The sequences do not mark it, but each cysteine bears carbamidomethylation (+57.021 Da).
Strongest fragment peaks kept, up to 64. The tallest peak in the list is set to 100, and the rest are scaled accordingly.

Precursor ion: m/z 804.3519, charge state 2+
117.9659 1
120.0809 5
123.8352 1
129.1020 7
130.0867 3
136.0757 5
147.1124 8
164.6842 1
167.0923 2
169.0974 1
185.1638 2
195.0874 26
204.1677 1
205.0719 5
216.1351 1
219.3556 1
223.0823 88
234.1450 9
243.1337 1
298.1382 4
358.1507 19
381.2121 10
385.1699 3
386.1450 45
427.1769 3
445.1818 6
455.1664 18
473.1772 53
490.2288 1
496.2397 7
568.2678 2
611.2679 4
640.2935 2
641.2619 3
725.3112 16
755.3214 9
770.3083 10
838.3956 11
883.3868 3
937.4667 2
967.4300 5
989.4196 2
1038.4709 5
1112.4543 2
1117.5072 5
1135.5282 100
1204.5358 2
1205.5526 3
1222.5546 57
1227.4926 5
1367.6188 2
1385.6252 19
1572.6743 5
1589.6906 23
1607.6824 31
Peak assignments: Imm-F (120.08) | y1-H2O (129.10) | y1-NH3 (130.09) | Imm-Y (136.08) | y1 (147.11) | PA internal (169.10) | a2 (195.09) | b2-H2O (205.07) | y2-H2O (216.14) | b2 (223.08) | y2 (234.15) | EI internal (243.13) | PAE internal (298.14) | a3 (358.15) | y3 (381.21) | SPAE internal (385.17) | b3 (386.15) | a4 (445.18) | b4-H2O (455.17) | b4 (473.18) | y4 (496.24) | y10++ (568.27) | y5 (611.27) | PAEIND internal (640.29) | b6 (641.26) | y6 (725.31) | b7 (770.31) | y7 (838.40) | b8 (883.39) | y8 (967.43) | y9 (1038.47) | b10 (1112.45) | y10-H2O (1117.51) | y10 (1135.53) | y11-H2O (1204.54) | y11 (1222.55) | b11 (1227.49) | y12-H2O (1367.62) | y12 (1385.63)
Plausible peptides:
* [+27.9949]-GHYSPAEINDDFSK, 90%
Share of listed intensity explained: 87% | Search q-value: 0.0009 | Observed mass: 1606.689 Da | Order not fixed by the main ion series: G1-H2

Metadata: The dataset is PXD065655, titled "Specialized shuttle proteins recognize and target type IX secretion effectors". The sample was sourced from Flavobacterium johnsoniae. Experimental condition: strain: CJ1827 (streptomycin-resistant derivative of ATCC 17061); material: cell lysate; medium: Casitone Yeast Extract (CYE); extract: anti-GFP co-immunoprecipitation after DSSO cross-linking. Digestion enzyme: trypsin. The data come from Q Exactive Plus. Fragment peaks have been charge-reduced to 1+ wherever their charge could be determined.